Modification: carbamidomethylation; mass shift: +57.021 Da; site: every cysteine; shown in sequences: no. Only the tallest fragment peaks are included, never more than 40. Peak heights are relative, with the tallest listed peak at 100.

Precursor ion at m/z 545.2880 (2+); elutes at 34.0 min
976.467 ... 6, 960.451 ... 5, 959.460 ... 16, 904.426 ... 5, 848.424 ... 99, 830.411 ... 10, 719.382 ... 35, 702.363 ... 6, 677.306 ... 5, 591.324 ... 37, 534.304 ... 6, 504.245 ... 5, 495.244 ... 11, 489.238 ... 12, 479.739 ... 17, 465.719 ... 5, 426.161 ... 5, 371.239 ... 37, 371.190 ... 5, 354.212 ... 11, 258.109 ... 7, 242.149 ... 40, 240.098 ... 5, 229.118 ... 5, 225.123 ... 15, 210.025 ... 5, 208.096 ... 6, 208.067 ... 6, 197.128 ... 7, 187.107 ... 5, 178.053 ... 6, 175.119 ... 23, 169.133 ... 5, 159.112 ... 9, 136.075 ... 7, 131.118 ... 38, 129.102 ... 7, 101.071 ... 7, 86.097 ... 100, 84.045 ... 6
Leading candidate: LQEQGYPVR [confident]
Calculated monoisotopic mass: 1088.5615 Da
Precursor error: -0.0 ppm
Backbone bonds with an ion: 6 of 8
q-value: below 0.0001
Assigned peaks: 175.119: y1, 371.239: y3, 534.304: y4, 591.324: y5, 719.382: y6, 848.424: y7, 242.149: b2, 371.190: b3, 354.212: y3-NH3, 830.411: y7-H2O, 959.460: y8-NH3, 479.739: y8-H2O++, 225.123: b2-NH3, 169.133: int(PV-CO), 197.128: int(PV), 240.098: int(QE-H2O), 258.109: int(QE), 84.045: Imm-E-H2O, 86.097: Imm-L/I, 101.071: Imm-Q, 136.075: Imm-Y

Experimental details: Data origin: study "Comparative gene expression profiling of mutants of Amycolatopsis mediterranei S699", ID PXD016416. The sample comes from Amycolatopsis mediterranei S699. The proteins had been digested by trypsin. Instrument of acquisition: Q Exactive.